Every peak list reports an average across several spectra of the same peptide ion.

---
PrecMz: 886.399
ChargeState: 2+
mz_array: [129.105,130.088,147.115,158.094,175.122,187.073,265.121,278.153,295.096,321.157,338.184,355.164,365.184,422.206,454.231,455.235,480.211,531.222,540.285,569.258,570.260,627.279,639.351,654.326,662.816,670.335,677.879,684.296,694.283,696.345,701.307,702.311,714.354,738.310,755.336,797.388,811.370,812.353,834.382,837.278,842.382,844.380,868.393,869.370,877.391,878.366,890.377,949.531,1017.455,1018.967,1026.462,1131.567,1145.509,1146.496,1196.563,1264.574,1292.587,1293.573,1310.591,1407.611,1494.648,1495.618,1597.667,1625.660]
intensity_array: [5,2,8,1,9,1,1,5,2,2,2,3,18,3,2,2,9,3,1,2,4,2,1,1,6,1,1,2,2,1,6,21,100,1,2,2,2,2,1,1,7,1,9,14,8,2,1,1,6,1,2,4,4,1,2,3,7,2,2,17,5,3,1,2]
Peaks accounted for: 147.115: y1+, 278.153: y2+, 365.184: y3+, 480.211: y4+, 627.279: y5+, 755.336: y6+, 1026.462: y8+, 1196.563: y10+, 662.816: y11++, 1017.455: b10+, 1145.509: b11+, 1292.587: b12+, 1407.611: b13+, 1494.648: b14+, 129.105: y1-H2O+, 130.088: y1-NH3+, 738.310: y6-NH3+, 1264.574: a12+, 877.391: precursor-H2O++, 1146.496: b11+ isotope, 1293.573: b12+ isotope
Possible sequences:
  SGSTDQAVRDQFN(deam)SMK | 0.99
Mods: deamidation on N13; Elemental formula: C71H114N22O29S; Protein's organism: Escherichia coli; Order not fixed by the main ion series: S1-D5, A7-V8, R9-D10

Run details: The sample comes from Escherichia coli. Method used for fragmentation: HCD.